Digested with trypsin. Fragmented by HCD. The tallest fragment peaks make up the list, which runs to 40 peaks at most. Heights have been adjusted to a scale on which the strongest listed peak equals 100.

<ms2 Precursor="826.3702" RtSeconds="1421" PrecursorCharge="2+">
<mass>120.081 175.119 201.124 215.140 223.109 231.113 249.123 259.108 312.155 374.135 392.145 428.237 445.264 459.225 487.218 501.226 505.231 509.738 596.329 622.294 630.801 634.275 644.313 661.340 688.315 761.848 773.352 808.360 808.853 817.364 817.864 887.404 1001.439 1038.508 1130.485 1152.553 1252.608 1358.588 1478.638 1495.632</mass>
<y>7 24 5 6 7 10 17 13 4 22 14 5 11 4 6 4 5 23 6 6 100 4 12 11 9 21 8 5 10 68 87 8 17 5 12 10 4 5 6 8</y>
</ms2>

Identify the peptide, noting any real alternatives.
EFDLENNESENRR (confident, 99%)

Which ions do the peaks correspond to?
630.801,y10^2+
817.864,precursor-NH3^2+
817.364,precursor-H2O^2+
175.119,y1
509.738,y8^2+
374.135,b3-H2O
761.848,y12^2+
1001.439,y8-NH3
249.123,a2
392.145,b3
259.108,b2-H2O
644.313,y5-NH3
1130.485,y9-NH3
445.264,y3
661.340,y5
688.315,y11^2+
887.404,y7-NH3
773.352,y6-NH3
120.081,F immonium
622.294,y10-NH3^2+
487.218,b4-H2O
1358.588,y11-NH3
505.231,b4
428.237,y3-NH3
501.226,y8-NH3^2+
634.275,b5

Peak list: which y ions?
y1, y3, y5, y8, y10, y11 and y12.